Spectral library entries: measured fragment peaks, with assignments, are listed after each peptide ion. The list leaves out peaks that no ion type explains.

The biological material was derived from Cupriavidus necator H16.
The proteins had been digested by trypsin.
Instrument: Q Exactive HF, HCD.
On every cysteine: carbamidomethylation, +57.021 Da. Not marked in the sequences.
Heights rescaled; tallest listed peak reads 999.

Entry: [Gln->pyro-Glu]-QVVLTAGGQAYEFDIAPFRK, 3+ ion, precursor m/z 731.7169
173.092;99 "int TA"
185.165;122 "int VL-CO"
186.087;139 "int GQ"
187.144;118 "int LT-CO"
197.129;214 "int LT-H2O"
213.160;96 "int VL"
215.139;286 "int LT"
243.109;247 "int GGQ"
282.181;209 "a3"
296.197;240 "int VLT-H2O"
310.176;775 "b3"
314.146;292 "int AGGQ"
314.207;106 "int VLT"
395.266;196 "a4"
423.260;308 "b4"
506.298;571 "b5-H2O"
524.308;361 "b5"
547.336;999 "y4"
577.335;160 "b6-H2O"
618.373;777 "y5"
678.851;142 "y11^2+"
771.389;199 "y13^2+"
799.902;776 "y14^2+"
835.420;831 "y15^2+"
846.484;416 "y7"
885.944;887 "y16^2+"
890.474;109 "b10-H2O"
942.488;189 "y17^2+"
993.553;623 "y8"
1122.595;665 "y9"
1285.659;696 "y10"
1356.696;422 "y11"
Confidence in the match: 0.99

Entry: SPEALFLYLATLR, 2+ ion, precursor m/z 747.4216
120.081;59 "Imm-F"
136.076;99 "Imm-Y"
157.097;235 "a2"
175.119;125 "y1"
185.092;337 "b2"
201.087;78 "int EA"
227.103;131 "int PE"
296.124;140 "b3-H2O"
298.140;205 "int PEA"
314.134;369 "b3"
357.176;71 "a4"
367.161;94 "b4-H2O"
385.172;477 "b4"
389.250;84 "y3"
411.223;68 "int PEAL"
460.288;152 "y4"
470.261;148 "a5"
480.245;72 "b5-H2O"
498.256;214 "b5"
573.372;179 "y5"
617.330;40 "a6"
627.314;38 "b6-H2O"
645.324;101 "b6"
703.907;37 "y12^2+"
736.435;481 "y6"
849.519;545 "y7"
996.588;999 "y8"
1109.672;473 "y9"
1180.709;319 "y10"
1309.751;180 "y11"
Confidence in the match: 0.99

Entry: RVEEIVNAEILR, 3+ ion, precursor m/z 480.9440
102.055;56 "Imm-E"
120.081;107 "b2-NH3^2+"
158.092;60 "y1-NH3"
175.119;165 "y1"
186.088;53 "int NA"
214.119;72 "int VN"
249.123;63 "b4-NH3^2+"
271.177;31 "y2-NH3"
288.203;95 "y2"
315.129;33 "int NAE"
385.219;58 "b3"
401.287;267 "y3"
486.268;40 "a4"
514.263;705 "b4"
530.331;297 "y4"
599.351;159 "a5"
601.367;331 "y5"
609.337;37 "b5-H2O"
627.346;999 "b5"
715.410;670 "y6"
726.419;225 "b6"
797.452;101 "y7-NH3"
814.480;74 "y7"
840.458;105 "b7"
Confidence in the match: 0.99

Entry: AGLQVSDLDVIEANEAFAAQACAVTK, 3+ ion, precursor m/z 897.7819
186.087;102 "int AN"
219.113;127 "int AF"
226.082;95 "int NE-H2O"
242.150;275 "b3"
243.134;288 "int IE"
244.093;225 "int NE"
248.161;342 "y2"
297.119;138 "int EAN-H2O"
299.170;98 "int GLQ"
315.130;347 "int EAN"
347.229;146 "y3"
370.209;286 "b4"
418.266;152 "y4"
441.282;128 "a5"
444.172;133 "int EANE"
469.277;366 "b5"
556.304;181 "b6"
578.297;356 "y5"
649.334;494 "y6"
671.337;111 "b7"
760.367;149 "y7-NH3"
777.393;476 "y7"
784.421;177 "b8"
848.429;999 "y8"
899.446;373 "b9"
919.467;976 "y9"
980.507;94 "b10-H2O"
981.508;97 "b10-H2O isotope"
998.516;644 "b10"
1066.535;900 "y10"
1111.601;343 "b11"
1137.572;534 "y11"
1240.646;176 "b12"
1266.616;166 "y12"
1311.685;114 "b13"
1380.659;160 "y13"
1451.696;98 "y14"
Confidence in the match: 0.99

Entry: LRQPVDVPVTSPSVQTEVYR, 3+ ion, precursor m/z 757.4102
169.134;185 "int PV-CO"
175.119;50 "y1"
185.092;67 "int SP"
197.129;168 "int PV"
280.166;189 "int PVT-H2O"
298.176;116 "int PVT"
338.182;46 "y2"
355.203;62 "b6^2+"
404.738;90 "b7^2+"
437.250;53 "y3"
453.264;199 "b8^2+"
539.780;427 "y9^2+"
566.293;61 "y4"
583.297;69 "y10^2+"
587.832;49 "b11-H2O^2+"
667.341;162 "y5"
709.399;524 "b6"
731.882;77 "y13^2+"
795.400;271 "y6"
808.468;867 "b7"
894.468;139 "y7"
976.593;82 "a9"
981.501;216 "y8"
1004.589;241 "b9"
1060.540;56 "y9-H2O"
1078.553;999 "y9"
1105.639;98 "b10"
1165.582;274 "y10"
1174.664;66 "b11-H2O"
1192.670;178 "b11"
1266.633;407 "y11"
1365.704;63 "y12"
1462.753;78 "y13"
Confidence in the match: 0.99